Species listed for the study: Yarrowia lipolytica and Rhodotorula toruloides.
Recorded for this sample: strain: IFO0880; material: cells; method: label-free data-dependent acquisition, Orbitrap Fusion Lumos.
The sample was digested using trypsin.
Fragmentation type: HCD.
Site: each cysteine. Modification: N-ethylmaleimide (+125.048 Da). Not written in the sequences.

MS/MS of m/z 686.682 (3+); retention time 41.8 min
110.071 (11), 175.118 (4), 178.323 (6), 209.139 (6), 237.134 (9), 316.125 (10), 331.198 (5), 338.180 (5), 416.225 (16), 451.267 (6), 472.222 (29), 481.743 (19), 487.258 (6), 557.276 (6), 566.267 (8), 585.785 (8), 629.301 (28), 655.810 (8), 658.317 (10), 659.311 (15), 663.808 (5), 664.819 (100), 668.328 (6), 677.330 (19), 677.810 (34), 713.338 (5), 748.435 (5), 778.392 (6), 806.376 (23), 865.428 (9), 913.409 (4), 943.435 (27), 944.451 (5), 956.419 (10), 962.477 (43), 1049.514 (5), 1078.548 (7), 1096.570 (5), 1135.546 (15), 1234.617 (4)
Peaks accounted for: 110.07 H immonium, 331.20 y3, 338.18 b3, 451.27 b4, 481.74 y10 2+, 655.81 y14 2+, 748.44 b7, 778.39 y8, 865.43 y9, 962.48 y10, 1049.51 y11, 1078.55 b11-H2O, 1096.57 b11
Shortlist:
  LSHLPSLSSSSPSTSTASPSK (prob. 0.90)
Elemental formula: C86H144N24O34
Monoisotopic mass: 2057.0277 Da
Intensity explained: 24%
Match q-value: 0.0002
Organism: Rhodotorula toruloides
Residues whose order the peaks leave open: L1-H3, P5-L7, T14-S18, P19-K21